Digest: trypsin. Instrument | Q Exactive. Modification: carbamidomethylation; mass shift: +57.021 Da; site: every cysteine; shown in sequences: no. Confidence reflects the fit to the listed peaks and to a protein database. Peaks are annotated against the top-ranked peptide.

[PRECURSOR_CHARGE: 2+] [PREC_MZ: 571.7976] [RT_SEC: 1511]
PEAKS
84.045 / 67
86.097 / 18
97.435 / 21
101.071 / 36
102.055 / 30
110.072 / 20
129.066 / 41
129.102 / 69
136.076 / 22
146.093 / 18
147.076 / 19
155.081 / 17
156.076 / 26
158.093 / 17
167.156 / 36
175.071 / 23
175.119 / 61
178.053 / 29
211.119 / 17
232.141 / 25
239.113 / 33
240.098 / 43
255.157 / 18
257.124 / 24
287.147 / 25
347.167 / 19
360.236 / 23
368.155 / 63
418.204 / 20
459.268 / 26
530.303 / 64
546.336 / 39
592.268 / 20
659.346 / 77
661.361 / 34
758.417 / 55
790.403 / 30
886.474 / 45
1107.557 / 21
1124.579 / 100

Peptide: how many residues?
It has 11 residues.

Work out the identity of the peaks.
y(1) +R: 175.119
y(5): 459.268
y(6) +A: 530.303
y(7) +E: 659.346
y(8) +V: 758.417
y(9) +Q: 886.474
b(2) +QQ: 257.124
y(1)-NH3: 158.093
b(2)-H2O: 239.113
b(2)-NH3: 240.098
b(3)-NH3: 368.155
a(1): 101.071
imm(E-H2O): 84.045
imm(E): 102.055

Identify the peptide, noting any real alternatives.
QQQVEAAAAAR
Probability correct: 99%
Other possibilities: none

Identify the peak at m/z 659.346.
The signal at m/z 659.346 corresponds to y(7), namely the last 7 residues (EAAAAAR), charge 1+.

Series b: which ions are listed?
b2.